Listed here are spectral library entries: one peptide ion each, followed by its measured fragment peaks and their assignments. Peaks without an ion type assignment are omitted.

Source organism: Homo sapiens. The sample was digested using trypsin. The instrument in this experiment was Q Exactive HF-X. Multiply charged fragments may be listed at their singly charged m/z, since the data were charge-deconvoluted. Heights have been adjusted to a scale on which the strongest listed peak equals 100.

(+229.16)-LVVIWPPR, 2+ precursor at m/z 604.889
(159.092 51) immonium W
(175.119 19) y1
(230.170 100) cleaved tag
(315.259 18) a1
(343.254 54) b1
(352.198 13) y3-NH3
(442.322 10) b2
(541.391 15) b3
(654.475 16) b4
(1208.769 49) precursor
Probability: 0.98

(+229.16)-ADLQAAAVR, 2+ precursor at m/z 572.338
(112.087 2) immonium R-NH3
(143.118 2) int AV-CO
(158.092 5) y1-NH3
(171.113 2) int AV
(175.119 28) y1
(230.170 19) cleaved tag
(257.161 4) y2-NH3
(273.212 5) a1
(274.187 2) y2
(301.207 4) b1
(328.198 2) y3-NH3
(416.234 16) b2
(487.298 3) y5
(529.318 6) b3
(615.357 3) y6
(657.377 22) b4
(728.414 11) b5
(728.440 12) y7
(799.451 15) b6
(843.467 5) y8
(870.488 12) b7
(1143.666 100) precursor
Probability: 0.99